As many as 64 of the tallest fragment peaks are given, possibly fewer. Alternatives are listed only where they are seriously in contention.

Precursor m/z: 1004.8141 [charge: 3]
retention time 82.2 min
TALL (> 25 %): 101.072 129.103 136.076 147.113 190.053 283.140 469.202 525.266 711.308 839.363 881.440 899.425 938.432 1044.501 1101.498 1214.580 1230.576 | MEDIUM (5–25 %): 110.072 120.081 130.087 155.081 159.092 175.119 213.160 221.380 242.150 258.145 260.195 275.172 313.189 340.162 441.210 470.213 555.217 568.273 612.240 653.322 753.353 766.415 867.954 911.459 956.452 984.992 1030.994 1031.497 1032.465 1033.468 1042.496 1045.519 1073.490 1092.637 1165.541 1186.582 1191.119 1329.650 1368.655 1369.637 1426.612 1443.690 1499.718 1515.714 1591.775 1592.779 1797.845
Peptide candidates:
  SDSGAHGVQVYLPGQGEVWYDIQSYQK with an M+1 precursor	0.90
PTMs: none
Chemical formula: C135H195N35O44
Share of listed intensity explained: 69%
Bonds covered: 18 of 26
Species: Homo sapiens
Order not shown by the fragments: S1-H6, P13-G14, G16-E17, S24-Y25
What each peak is: 101.07: imm(Q) | 110.07: imm(H) | 129.10: y_1-H2O | 130.09: y_1-NH3 | 136.08: imm(Y) | 147.11: y_1 | 155.08: int. PG | 159.09: imm(W) | 242.15: int. IQ | 258.15: y_2-NH3 | 275.17: y_2 | 283.14: int. PGQ | 340.16: int. PGQG | 469.20: int. PGQGE | 525.27: y_4 | 555.22: b_6 | 568.27: int. PGQGEV | 612.24: b_7 | 653.32: y_5 | 711.31: b_8 | 766.42: y_6 | 839.36: b_9 | 881.44: y_7 | 899.43: y_15(2+) | 938.43: b_10 | 1044.50: y_8 | 1101.50: b_11 | 1186.58: a_12 | 1214.58: b_12 | 1230.58: y_9 | 1329.65: y_10 | 1368.66: b_14 | 1515.71: y_12 | 1797.85: y_15

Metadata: The sample under study is from Homo sapiens. Conditions of this sample: material: liver tissue; method: LC-MS/MS, Q Exactive HF. Fragmentation method: HCD.